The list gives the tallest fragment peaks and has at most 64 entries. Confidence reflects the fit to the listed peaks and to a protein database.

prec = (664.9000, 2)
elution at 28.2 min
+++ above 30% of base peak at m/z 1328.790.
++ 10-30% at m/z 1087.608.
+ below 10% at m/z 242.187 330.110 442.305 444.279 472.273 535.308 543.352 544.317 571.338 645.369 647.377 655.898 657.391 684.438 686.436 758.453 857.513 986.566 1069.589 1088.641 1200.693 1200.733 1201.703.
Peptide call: KITEVITVNGVR
Posterior probability: 0.99
Other possibilities: nothing close
PTMs: none
Chemical formula: C58H105N17O18
Monoisotopic mass: 1327.7823 Da
Error: +2.3 ppm
Explained intensity: 94%
Backbone bonds with an ion: 7 of 11
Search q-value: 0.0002
Protein match: Phosphomannomutase/phosphoglucomutase (CCNA_02347, A0A0H3CAF5)
Species: Caulobacter vibrioides
Order taken from the database: V8-R12
Marked peaks:
1328.790	p
1087.608	y10
986.566	y9
758.453	y7
645.369	y6
857.513	y8
543.352	a5
571.338	b5
684.438	b6
1069.589	y10-H2O
444.279	a4
242.187	b2
1201.703	y11 isotope
1200.693	y11
472.273	b4
655.898	p-H2O 2+
544.317	y5
535.308	y10-H2O 2+

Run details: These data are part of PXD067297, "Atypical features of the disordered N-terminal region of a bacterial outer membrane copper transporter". Sample organism: Caulobacter vibrioides NA1000. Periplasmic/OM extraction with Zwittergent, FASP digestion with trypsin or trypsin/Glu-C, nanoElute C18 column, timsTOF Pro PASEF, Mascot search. Conditions of this sample: strain: NA1000; medium: PYE. Digestion protease: trypsin. Instrument = timsTOF Pro.